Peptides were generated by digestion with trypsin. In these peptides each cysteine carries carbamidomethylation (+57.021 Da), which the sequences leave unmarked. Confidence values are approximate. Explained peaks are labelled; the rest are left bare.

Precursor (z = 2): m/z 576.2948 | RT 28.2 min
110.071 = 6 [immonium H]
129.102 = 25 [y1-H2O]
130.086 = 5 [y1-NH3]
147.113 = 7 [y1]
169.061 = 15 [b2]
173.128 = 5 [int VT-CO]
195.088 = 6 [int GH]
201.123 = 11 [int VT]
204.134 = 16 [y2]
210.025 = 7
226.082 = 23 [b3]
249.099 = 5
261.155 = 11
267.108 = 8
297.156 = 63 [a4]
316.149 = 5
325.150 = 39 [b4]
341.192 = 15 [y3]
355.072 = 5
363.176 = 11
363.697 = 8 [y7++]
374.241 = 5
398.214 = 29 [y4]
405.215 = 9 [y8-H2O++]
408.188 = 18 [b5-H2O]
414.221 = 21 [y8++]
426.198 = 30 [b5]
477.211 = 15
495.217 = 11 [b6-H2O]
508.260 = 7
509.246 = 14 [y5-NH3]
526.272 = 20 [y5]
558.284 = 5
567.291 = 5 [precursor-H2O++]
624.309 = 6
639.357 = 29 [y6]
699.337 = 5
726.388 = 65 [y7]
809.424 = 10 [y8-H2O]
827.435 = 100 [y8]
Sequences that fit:
1. AN(-nh3)GVTSIQGHGK	medium